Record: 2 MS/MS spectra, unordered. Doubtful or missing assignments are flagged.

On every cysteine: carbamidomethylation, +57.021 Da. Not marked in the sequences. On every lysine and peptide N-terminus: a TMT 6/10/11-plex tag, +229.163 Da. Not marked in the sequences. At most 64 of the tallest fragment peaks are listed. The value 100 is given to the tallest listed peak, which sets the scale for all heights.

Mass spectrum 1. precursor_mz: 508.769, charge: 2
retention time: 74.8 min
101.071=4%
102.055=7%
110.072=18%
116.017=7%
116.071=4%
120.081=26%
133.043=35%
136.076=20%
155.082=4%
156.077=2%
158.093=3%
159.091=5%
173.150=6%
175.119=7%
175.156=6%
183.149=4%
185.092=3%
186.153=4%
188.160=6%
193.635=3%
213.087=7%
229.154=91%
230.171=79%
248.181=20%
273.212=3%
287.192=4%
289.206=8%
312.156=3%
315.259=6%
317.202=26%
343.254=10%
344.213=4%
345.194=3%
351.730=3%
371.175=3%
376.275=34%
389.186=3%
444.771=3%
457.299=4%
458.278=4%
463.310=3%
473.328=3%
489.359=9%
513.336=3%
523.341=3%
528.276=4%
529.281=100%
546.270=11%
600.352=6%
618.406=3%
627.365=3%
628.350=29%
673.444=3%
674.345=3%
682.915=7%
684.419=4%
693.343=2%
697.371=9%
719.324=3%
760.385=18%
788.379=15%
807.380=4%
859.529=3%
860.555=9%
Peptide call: SPDVCPL
Match confidence: moderate
Interpreted peaks: [(229.154, "y2"), (389.186, "y3"), (317.202, "b1"), (529.281, "b3"), (628.350, "b4"), (788.379, "b5"), (371.175, "y3-H2O"), (289.206, "a1"), (600.352, "a4"), (760.385, "a5"), (312.156, "int PDV"), (133.043, "immonium C(cam)"), (230.171, "cleaved tag")]

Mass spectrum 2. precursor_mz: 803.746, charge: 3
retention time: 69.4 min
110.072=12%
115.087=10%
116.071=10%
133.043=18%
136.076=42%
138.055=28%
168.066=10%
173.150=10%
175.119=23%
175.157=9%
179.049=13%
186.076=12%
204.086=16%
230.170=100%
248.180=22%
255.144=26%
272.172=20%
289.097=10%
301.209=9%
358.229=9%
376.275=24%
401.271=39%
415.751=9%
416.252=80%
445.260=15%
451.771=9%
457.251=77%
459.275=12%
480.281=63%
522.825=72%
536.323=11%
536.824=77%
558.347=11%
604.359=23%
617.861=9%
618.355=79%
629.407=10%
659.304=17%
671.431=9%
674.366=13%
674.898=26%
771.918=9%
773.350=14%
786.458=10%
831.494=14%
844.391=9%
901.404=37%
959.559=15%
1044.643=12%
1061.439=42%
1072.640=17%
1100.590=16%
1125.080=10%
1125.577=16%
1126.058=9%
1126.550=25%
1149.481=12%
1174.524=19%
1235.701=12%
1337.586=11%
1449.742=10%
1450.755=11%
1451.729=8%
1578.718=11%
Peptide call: KEDAGLYLCGANSDGQPR
Match confidence: moderate
Interpreted peaks: [(175.119, "y1"), (272.172, "y2"), (457.251, "y4"), (659.304, "y6"), (773.350, "y7"), (844.391, "y8"), (901.404, "y9"), (1061.439, "y10"), (1174.524, "y11"), (1337.586, "y12"), (1578.718, "y15"), (831.494, "b3"), (416.252, "b3++"), (451.771, "b4++"), (959.559, "b5"), (480.281, "b5++"), (1072.640, "b6"), (536.824, "b6++"), (1235.701, "b7"), (618.355, "b7++"), (674.898, "b8++"), (255.144, "y2-NH3"), (1044.643, "a6"), (289.097, "int CGA"), (133.043, "immonium C(cam)"), (136.076, "immonium Y"), (230.170, "cleaved tag")]

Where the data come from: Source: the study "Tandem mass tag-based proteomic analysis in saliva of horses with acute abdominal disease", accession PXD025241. Taxon: Equus caballus. The study asks how the salivary proteome of horses changes with acute abdominal disease, to find possible biomarkers. Saliva from diseased horses and healthy horses was labelled with TMT 6-plex and run in multiplexed sets, each containing a pooled internal standard. Sample details: material: saliva; mixed conditions: acute abdominal disease and healthy horses with pooled internal standard. Enzyme: trypsin. The peptides were measured on Q Exactive Plus.